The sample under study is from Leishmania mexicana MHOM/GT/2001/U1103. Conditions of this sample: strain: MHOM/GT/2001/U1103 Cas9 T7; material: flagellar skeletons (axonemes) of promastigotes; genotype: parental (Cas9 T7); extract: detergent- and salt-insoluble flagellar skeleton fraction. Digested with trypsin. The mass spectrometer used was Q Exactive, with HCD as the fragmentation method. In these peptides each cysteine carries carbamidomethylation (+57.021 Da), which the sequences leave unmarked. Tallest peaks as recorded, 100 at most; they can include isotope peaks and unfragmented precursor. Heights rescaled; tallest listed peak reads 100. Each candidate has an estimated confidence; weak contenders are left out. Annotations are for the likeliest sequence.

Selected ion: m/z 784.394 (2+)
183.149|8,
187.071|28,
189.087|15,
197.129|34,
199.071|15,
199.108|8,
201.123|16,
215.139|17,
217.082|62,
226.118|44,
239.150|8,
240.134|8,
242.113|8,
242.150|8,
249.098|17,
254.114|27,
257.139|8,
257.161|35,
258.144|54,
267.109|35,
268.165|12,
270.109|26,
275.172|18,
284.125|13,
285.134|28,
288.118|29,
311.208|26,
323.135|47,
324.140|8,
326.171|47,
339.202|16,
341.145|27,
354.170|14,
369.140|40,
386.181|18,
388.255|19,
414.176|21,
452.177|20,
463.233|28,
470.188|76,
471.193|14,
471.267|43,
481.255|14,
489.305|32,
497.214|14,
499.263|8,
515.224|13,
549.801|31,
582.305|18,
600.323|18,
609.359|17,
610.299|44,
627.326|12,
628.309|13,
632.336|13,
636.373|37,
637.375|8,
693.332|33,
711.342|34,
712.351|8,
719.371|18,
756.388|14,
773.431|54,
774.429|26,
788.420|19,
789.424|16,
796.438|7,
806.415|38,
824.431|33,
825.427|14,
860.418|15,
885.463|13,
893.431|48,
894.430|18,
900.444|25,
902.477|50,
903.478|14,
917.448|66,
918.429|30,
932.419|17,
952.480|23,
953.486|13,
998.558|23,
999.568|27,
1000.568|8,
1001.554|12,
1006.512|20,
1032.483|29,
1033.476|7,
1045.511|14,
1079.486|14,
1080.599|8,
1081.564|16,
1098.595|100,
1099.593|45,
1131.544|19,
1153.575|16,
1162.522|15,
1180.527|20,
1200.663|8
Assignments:
  275.172 y2 +QK
  388.255 y3 +L
  489.305 y4 +T
  636.373 y5 +F
  773.431 y6 +H
  902.477 y7 +E
  1001.554 y8 +V
  1098.595 y9 +P
  549.801 y9^2
  600.323 y10^2 +T
  254.114 b3 +[-17.0265]-QAA
  369.140 b4 +D
  470.188 b5 +T
  932.419 b9
  1079.486 b10 +F
  1180.527 b11 +T
  711.342 b13^2 +LQ
  257.161 y2-H2O
  258.144 y2-NH3
  1081.564 y9-NH3
  452.177 b5-H2O
  1162.522 b11-H2O
  226.118 a3
  341.145 a4
  270.109 internal ADT-H2O
  288.118 internal ADT
  326.171 internal PVE
  386.181 internal HFT
  414.176 internal EHF
  463.233 internal PVEH
  499.263 internal HFTL
  515.224 internal EHFT
  610.299 internal PVEHF
  471.193 b5 iso1
  637.375 y5 iso1
  774.429 y6 iso1
  903.478 y7 iso1
  1099.593 y9 iso1
Best candidate: [-17.0265]-QAADTPVEHFTLQK
Confidence: 99%
PTMs: cyclisation to pyroglutamate on the N-terminus; Molecular formula: C70H106N18O23; Backbone bonds with an ion: 11 of 13; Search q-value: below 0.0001; Source protein: Uncharacterized protein (LMXM_05_0370, E9AKE3); Location: 307-320; Species: Leishmania mexicana; Order not fixed by the main ion series: Q1-A3